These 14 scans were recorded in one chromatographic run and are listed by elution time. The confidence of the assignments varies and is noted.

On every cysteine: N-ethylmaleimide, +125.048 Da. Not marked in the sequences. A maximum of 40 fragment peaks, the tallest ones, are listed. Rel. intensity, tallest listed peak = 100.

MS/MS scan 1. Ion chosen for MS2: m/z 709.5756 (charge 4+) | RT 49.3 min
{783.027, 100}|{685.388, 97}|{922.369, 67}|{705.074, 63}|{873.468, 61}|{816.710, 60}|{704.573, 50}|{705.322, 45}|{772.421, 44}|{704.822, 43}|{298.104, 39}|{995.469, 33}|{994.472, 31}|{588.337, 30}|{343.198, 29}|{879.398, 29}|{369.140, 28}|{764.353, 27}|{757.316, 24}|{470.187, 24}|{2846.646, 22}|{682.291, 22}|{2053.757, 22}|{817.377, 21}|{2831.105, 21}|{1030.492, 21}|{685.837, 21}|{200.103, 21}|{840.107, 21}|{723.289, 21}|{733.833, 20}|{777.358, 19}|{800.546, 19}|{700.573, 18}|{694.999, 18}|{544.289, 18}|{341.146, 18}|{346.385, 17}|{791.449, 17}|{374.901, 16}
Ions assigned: b2 200.10, b3-NH3 298.10, y6^2+ 343.20, b4-NH3 369.14, b5-NH3 470.19, y10^2+ 544.29, y5 588.34, y6 685.39, p-H2O^4+ 704.57, p-NH3^4+ 704.82, p-NH3^4+ isotope 705.07, p-NH3^4+ 2nd isotope 705.32, b9-H2O 757.32, y7 772.42, y24^3+ 783.03, y25^3+ 816.71, y8 873.47, b20-H2O^2+ 922.37, y19^2+ 994.47
Proposed peptide: QADATGSGSASGSDRDPDADVTSPPSKEK at M+2
Reliability: 0.90
PTMs: none
Monoisotopic mass: 2832.2646 Da
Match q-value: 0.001
From protein: Golgi microtubule-associated protein, isoform D (Gmap, A0A4D6K5M0)
Species: Drosophila melanogaster
Measured neutral mass: 2834.273 Da (M+2 peak)

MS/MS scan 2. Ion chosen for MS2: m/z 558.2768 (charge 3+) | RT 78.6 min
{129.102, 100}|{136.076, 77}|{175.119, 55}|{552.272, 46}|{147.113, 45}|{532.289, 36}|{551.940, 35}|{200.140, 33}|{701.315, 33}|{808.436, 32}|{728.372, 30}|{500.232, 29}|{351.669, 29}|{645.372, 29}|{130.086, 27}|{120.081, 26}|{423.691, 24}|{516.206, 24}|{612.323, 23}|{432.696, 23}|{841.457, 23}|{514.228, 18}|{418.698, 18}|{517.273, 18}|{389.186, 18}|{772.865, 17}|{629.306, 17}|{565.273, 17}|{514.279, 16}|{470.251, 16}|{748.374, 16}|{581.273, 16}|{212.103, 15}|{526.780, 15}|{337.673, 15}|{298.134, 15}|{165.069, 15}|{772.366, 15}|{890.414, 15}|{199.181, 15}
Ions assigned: immonium F 120.08, y1-H2O 129.10, y1-NH3 130.09, immonium Y 136.08, y1 147.11, b7-H2O^2+ 423.69, b7^2+ 432.70, b8^2+ 514.23, y4-H2O 514.28, b4 516.21, y4 532.29, p-H2O^3+ 551.94, p-NH3^3+ 552.27, y5 645.37, b6 701.32, y6 808.44
Proposed peptide: DERDGKYYIFTHK at M+1
Reliability: 0.99
PTMs: none
Monoisotopic mass: 1670.8053 Da
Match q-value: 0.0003
From protein: Transmembrane 9 superfamily member (TM9SF3, Q9VRN1)
Species: Drosophila melanogaster
Measured neutral mass: 1671.809 Da (M+1 peak)

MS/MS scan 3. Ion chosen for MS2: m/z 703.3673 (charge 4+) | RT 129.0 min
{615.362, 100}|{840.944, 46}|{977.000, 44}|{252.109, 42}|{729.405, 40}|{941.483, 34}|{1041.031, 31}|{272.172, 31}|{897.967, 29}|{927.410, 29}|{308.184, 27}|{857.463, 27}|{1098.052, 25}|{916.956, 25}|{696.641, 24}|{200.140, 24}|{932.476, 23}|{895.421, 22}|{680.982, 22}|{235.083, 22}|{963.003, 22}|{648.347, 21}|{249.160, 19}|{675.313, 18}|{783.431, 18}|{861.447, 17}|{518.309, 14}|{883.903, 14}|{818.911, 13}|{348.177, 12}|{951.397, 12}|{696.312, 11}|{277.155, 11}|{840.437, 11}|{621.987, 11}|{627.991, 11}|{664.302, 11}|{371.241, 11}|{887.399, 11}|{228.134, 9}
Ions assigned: a2 200.14, b2 228.13, y2 272.17, y5^2+ 308.18, y3 371.24, y4 518.31, y5 615.36, b16^3+ 627.99, y6 729.41, b13^2+ 783.43, y7-NH3 840.44, b14^2+ 840.94, y7 857.46, y22^3+ 861.45, b15^2+ 897.97, b16-H2O^2+ 932.48, b16^2+ 941.48, b17^2+ 977.00, b18^2+ 1041.03, b19^2+ 1098.05
Proposed peptide: NIVRPQTQFREPVDNSAQNPFVPR at M+1
Reliability: 0.90
PTMs: none
Monoisotopic mass: 2808.4420 Da
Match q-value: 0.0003
From protein: Exosome complex component 10 homolog (Rrp6, Q9VFF3)
Species: Drosophila melanogaster
Measured neutral mass: 2809.440 Da (M+1 peak)

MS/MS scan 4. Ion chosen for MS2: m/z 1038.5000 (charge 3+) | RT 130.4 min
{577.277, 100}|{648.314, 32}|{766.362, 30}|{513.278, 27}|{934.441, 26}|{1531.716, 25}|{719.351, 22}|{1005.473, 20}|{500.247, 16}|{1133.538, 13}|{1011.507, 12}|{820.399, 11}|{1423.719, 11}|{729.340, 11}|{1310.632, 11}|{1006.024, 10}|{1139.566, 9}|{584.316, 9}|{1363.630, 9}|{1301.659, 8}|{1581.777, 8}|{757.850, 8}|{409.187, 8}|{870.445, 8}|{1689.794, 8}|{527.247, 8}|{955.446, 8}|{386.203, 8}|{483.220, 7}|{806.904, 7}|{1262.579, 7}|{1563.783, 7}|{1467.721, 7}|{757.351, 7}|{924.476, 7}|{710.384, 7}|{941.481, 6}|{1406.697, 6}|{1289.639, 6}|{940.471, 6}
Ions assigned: b4 386.20, y3 409.19, b5-NH3 483.22, b5 500.25, y5-CH4SO 513.28, internal PATEQ 527.25, y5 577.28, y6-CH4SO 584.32, y6 648.31, b7 710.38, y7 719.35, y15-H2O^2+ 757.35, y15-NH3^2+ 757.85, y15^2+ 766.36, y8 820.40, y9-CH4SO 870.45, y9 934.44, b9 940.47, y10-CH4SO 941.48, y10 1005.47, b10 1011.51, y11 1133.54, b12 1139.57, y12 1262.58, b14 1310.63, y13 1363.63, b15-NH3 1406.70, b15 1423.72, y15-CH4SO 1467.72, y15 1531.72, b17-H2O 1563.78, b17 1581.78, y17 1689.79
Proposed peptide: ISNANPLTEAGAGNIGTPATEQANTAAPASM(ox)R at M+1
Reliability: 0.98
PTMs: oxidation on M31
Monoisotopic mass: 3111.4891 Da
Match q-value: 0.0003
From protein: Zinc finger protein swm (swm, Q9VIV2)
Species: Drosophila melanogaster
Measured neutral mass: 3112.478 Da (M+1 peak)

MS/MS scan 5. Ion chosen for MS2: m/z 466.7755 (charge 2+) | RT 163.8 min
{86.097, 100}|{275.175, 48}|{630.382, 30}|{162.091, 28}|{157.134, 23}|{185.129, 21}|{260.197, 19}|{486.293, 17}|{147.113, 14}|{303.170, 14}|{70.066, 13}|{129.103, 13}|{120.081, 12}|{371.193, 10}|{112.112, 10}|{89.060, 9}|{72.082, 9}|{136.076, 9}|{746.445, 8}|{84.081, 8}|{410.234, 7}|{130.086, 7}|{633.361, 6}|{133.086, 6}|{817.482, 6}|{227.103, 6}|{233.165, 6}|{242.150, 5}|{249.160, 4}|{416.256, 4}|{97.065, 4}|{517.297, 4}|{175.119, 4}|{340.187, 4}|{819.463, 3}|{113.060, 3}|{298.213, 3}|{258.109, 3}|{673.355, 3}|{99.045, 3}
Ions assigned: -
Proposed peptide: no peptide assigned
Measured neutral mass: 931.536 Da

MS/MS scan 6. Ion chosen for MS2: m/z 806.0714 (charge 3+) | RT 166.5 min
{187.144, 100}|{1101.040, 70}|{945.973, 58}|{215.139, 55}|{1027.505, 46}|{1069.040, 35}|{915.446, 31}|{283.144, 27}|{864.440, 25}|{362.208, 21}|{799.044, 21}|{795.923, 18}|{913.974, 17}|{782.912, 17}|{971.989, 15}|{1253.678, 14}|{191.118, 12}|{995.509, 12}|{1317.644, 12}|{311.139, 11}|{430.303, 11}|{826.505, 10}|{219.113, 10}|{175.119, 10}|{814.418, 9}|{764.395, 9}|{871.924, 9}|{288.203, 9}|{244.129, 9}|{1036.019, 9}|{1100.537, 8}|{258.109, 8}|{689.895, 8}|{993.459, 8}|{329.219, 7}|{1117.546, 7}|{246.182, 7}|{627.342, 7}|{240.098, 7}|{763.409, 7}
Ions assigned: a2 187.14, b2 215.14, y2 246.18, internal FY-CO 283.14, internal FY 311.14, b3 362.21, y4 430.30, y13^2+ 689.90, y14^2+ 763.41, y8 826.51, y16^2+ 864.44, y17-CH4SO^2+ 913.97, y17^2+ 945.97, b17^2+ 993.46, y18-CH4SO^2+ 995.51, y18^2+ 1027.51, y19-CH4SO^2+ 1069.04, y19^2+ 1101.04
Proposed peptide: TIFYYDSM(ox)GRPNQPALDALVK at M+1
Reliability: 0.90
PTMs: oxidation on M8
Monoisotopic mass: 2414.1940 Da
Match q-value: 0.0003
From protein: GH15225p (Ulp1, Q9VWK5)
Species: Drosophila melanogaster
Measured neutral mass: 2415.192 Da (M+1 peak)

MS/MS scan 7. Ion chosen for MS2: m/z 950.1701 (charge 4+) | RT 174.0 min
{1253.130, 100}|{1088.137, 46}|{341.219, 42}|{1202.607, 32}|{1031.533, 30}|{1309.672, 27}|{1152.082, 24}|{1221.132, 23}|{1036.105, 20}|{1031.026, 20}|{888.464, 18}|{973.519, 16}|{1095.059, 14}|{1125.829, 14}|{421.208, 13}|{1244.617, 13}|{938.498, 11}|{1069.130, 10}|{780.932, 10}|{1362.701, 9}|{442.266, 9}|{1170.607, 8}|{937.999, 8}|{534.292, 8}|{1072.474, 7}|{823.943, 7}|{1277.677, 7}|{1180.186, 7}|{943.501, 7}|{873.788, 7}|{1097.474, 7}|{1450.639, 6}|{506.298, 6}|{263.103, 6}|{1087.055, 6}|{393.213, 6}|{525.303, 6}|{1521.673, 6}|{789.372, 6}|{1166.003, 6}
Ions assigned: a4 393.21, b4 421.21, a5 506.30, b5 534.29, y14^2+ 789.37, y18^2+ 1097.47, y19^2+ 1166.00
Proposed peptide: TGVYIGVSN(deam)SETEQHWCSDADRVNGYGLTGCAR at M+1
Reliability: 0.45
Also possible: TGVYIGVSNSETEQ(deam)HWCSDADRVNGYGLTGCAR at M+1 [0.10]
Measured neutral mass: 3796.651 Da (M+1 peak)

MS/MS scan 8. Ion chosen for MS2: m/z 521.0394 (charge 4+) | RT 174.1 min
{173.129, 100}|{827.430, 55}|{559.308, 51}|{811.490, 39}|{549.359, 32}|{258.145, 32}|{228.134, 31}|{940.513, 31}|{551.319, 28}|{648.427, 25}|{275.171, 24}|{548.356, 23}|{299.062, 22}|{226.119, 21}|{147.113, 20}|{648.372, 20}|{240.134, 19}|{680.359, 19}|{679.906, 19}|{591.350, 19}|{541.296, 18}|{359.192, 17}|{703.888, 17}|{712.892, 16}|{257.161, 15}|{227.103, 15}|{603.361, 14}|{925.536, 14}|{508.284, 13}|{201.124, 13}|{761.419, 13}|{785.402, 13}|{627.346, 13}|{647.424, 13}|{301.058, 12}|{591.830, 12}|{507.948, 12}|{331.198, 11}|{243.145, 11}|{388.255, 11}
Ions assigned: y1 147.11, a2 173.13, b2 201.12, internal PE 227.10, internal LN 228.13, internal NK 243.15, y2-H2O 257.16, y2-NH3 258.15, y2 275.17, internal KET 359.19, y3 388.26, y12^3+ 507.95, y12^3+ isotope 508.28, b5-H2O 541.30, y4 551.32, b5 559.31, y9^2+ 591.83, y15^3+ 627.35, y10^2+ 648.37, y5 680.36, y11-H2O^2+ 703.89, y11^2+ 712.89, y12^2+ 761.42, b7 785.40, y6 827.43, y7 940.51
Proposed peptide: SIKETPELNKIFEYIQK at M+1
Reliability: 0.99
PTMs: none
Monoisotopic mass: 2079.1252 Da
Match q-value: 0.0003
From protein: Cullin-associated NEDD8-dissociated protein 1 (Cand1, Q9VKY2)
Species: Drosophila melanogaster
Measured neutral mass: 2080.128 Da (M+1 peak)

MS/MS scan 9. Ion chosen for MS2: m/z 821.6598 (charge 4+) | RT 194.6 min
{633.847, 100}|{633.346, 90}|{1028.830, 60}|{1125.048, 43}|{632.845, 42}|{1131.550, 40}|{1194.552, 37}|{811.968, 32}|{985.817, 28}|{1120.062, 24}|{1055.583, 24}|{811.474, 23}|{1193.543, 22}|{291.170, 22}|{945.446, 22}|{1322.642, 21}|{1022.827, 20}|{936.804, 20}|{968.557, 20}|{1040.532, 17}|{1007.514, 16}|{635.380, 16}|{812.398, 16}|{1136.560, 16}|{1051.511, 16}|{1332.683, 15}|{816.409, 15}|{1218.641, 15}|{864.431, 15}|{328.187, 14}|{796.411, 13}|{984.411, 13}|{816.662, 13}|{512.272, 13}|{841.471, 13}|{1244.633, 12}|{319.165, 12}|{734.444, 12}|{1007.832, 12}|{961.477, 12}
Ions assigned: b3 328.19, y5 635.38, y6 734.44, y24^3+ 936.80, y25^3+ 985.82, y26^3+ 1028.83, y9 1055.58, y19^2+ 1120.06, y10 1218.64, y11 1332.68
Proposed peptide: VVEM(ox)AEQQLGEERGHQLNYSSFVLEFVK at M+1
Reliability: 0.90
PTMs: oxidation on M4
Monoisotopic mass: 3281.6027 Da
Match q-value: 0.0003
From protein: C11.1, isoform A (c11.1, Q9W350)
Species: Drosophila melanogaster
Measured neutral mass: 3282.610 Da (M+1 peak)

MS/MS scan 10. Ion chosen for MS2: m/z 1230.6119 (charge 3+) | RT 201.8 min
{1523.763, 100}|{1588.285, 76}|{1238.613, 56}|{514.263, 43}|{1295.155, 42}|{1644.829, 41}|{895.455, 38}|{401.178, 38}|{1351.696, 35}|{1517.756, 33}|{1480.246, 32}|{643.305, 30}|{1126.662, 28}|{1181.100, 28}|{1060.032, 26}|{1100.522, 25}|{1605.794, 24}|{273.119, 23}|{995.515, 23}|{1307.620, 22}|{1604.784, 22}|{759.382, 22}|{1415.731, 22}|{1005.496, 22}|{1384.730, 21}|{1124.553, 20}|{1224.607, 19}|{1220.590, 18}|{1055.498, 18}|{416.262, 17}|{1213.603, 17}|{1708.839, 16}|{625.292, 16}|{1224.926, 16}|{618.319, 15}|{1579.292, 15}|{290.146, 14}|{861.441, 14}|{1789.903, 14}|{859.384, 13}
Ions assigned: b3 273.12, b4 401.18, y3 416.26, b5 514.26, y5 618.32, b6-H2O 625.29, b6 643.31, y15^2+ 759.38, b8 859.38, y8 861.44, y18^2+ 895.46, y20^2+ 995.52, y10 1005.50, y21^2+ 1060.03, b10 1100.52, y22^2+ 1124.55, y23^2+ 1181.10, b11 1213.60, y12 1220.59, p-NH3^3+ 1224.61, y24^2+ 1238.61, y25^2+ 1295.16, y13 1307.62, y26^2+ 1351.70, y27^2+ 1415.73, y28^2+ 1480.25, y15 1517.76, y29^2+ 1523.76, y30-H2O^2+ 1579.29, y30^2+ 1588.29, y16 1604.78, y16 isotope 1605.79, y31^2+ 1644.83, y18 1789.90
Proposed peptide: SGQQLESEQLIDLEESIGKSPLSTNGSSGVSDLQR at M+1
Reliability: 0.99
PTMs: none
Monoisotopic mass: 3687.8075 Da
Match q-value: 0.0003
From protein: Golgin-245 (Golgin245, Q9W1R3)
Species: Drosophila melanogaster
Measured neutral mass: 3688.814 Da (M+1 peak)

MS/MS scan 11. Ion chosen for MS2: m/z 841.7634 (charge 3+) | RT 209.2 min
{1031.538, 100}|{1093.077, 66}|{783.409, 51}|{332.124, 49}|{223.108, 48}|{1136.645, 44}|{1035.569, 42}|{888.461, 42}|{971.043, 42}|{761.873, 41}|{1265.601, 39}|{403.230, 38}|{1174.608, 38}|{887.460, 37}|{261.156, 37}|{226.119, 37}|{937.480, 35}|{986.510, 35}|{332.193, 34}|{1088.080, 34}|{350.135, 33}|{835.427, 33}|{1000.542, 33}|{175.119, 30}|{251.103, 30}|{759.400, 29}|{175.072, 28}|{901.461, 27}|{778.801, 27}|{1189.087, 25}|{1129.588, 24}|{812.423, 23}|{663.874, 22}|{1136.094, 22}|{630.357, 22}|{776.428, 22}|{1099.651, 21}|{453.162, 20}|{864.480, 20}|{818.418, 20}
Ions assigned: b2 175.07, internal SY-CO 223.11, internal SY 251.10, y2 261.16, y3 332.19, y4 403.23, b4 453.16, y6 630.36, y7 759.40, b13^2+ 761.87, y20^3+ 783.41, y21^3+ 812.42, b14^2+ 818.42, p-H2O^3+ 835.43, y8 887.46, y8 isotope 888.46, y17^2+ 971.04, y9 1000.54, y18^2+ 1035.57, y19^2+ 1093.08, y10 1129.59, y20^2+ 1174.61, b11 1265.60
Proposed peptide: SSYDETIARLEKELQENIAANK at M+1
Reliability: 0.99
PTMs: none
Monoisotopic mass: 2521.2660 Da
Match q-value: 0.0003
From protein: Nucleoprotein TPR (Mgtor, A1Z8P9)
Species: Drosophila melanogaster
Measured neutral mass: 2522.268 Da (M+1 peak)

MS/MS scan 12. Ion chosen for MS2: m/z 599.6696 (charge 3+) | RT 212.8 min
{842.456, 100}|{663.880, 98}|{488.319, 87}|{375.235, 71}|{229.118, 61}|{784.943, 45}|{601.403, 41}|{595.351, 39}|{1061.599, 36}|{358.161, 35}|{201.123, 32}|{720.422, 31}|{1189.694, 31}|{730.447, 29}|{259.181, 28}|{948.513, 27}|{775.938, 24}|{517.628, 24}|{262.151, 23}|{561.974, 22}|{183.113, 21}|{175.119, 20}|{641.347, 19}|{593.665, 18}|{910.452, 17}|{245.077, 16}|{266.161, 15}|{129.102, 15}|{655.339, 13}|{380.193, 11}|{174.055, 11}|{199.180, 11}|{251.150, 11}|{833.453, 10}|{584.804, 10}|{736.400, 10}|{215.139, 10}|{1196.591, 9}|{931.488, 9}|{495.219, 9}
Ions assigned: y1 175.12, a2 201.12, b2 229.12, internal DE 245.08, internal LH 251.15, y2 262.15, internal HK 266.16, b3 358.16, y3 375.24, internal ELH 380.19, y4 488.32, internal DELH 495.22, y13^3+ 561.97, p-H2O^3+ 593.67, y9^2+ 595.35, y5 601.40, b10^2+ 655.34, y10^2+ 663.88, y11^2+ 720.42, y6 730.45, b6 736.40, y12-H2O^2+ 775.94, y12^2+ 784.94, y13-H2O^2+ 833.45, y13^2+ 842.46, y7-NH3 931.49, y7 948.51, y8 1061.60, y9 1189.69, b9 1196.59
Proposed peptide: LDELHKLW(diox)ELLLSR
Reliability: 0.90
PTMs: dioxidation on W8
Monoisotopic mass: 1795.9832 Da
Precursor error: +2.1 ppm
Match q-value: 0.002
From protein: Spectrin alpha chain (alpha-Spec, P13395)
Species: Drosophila melanogaster
Measured neutral mass: 1795.987 Da

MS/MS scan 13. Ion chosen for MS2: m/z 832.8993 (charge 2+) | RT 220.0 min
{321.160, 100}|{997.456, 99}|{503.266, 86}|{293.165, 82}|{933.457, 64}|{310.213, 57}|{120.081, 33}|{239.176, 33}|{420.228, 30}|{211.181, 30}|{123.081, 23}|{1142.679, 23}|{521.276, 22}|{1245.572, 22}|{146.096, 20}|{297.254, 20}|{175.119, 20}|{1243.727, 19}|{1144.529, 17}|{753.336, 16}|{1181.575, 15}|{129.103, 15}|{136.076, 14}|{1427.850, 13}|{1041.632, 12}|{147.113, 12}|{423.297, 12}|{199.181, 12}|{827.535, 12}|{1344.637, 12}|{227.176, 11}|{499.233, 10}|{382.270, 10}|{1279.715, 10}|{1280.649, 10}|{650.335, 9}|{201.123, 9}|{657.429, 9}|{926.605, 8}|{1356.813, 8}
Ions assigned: immonium F 120.08, immonium Y 136.08, a1 146.10, y1 175.12, internal VT 201.12, a2 293.17, b2 321.16, b3 420.23, y8^2+ 499.23, b4-H2O 503.27, b4 521.28, b5-H2O 650.34, y6 753.34, y8-CH4SO 933.46, y8 997.46, y9 1144.53, y10-CH4SO 1181.58, y10 1245.57, y11-CH4SO 1280.65, y11 1344.64
Proposed peptide: (+26)-FFVTFPFPYM(ox)NGR
Reliability: 0.80
Measured neutral mass: 1663.784 Da

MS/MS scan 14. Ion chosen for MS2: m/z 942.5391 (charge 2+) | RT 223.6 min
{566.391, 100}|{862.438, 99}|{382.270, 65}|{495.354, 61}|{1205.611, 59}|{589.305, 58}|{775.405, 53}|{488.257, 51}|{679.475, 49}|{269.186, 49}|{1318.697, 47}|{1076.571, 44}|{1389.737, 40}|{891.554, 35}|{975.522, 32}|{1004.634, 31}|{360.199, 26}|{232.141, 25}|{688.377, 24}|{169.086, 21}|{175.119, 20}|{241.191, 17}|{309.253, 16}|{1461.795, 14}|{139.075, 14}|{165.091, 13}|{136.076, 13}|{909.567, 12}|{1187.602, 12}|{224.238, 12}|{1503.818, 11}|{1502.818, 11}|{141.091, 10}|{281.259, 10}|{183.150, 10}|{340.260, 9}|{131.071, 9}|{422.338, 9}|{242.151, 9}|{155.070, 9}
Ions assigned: y1 175.12, y2 232.14, a2 241.19, b2 269.19, internal LLL 340.26, y3 360.20, b3 382.27, y5 488.26, b4 495.35, b5 566.39, y6 589.31, b6 679.48, y7 688.38, y8 775.41, y9 862.44, b8-H2O 891.55, b8 909.57, y10 975.52, b9-H2O 1004.63, y11 1076.57, y12-H2O 1187.60, y12 1205.61, y13 1318.70, y14 1389.74, y15 1502.82, y15 isotope 1503.82
Proposed peptide: (ac)-LLLLAIETLSSVTGAQGR
Reliability: 0.85
PTMs: acetylation on the N-terminus
Monoisotopic mass: 1883.0728 Da
Precursor error: -4.8 ppm
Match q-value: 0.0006
Measured neutral mass: 1883.064 Da

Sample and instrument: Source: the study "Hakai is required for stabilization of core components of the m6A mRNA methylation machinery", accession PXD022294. organism=Drosophila melanogaster. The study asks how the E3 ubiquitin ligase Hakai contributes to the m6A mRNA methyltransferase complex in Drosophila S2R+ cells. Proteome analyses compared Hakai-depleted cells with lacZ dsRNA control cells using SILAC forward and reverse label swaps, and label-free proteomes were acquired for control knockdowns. Recorded for this sample: strain: S2R+; material: cells; genotype: control knockdown (lacZ dsRNA). Digested with trypsin. Setup: Q Exactive Plus, HCD.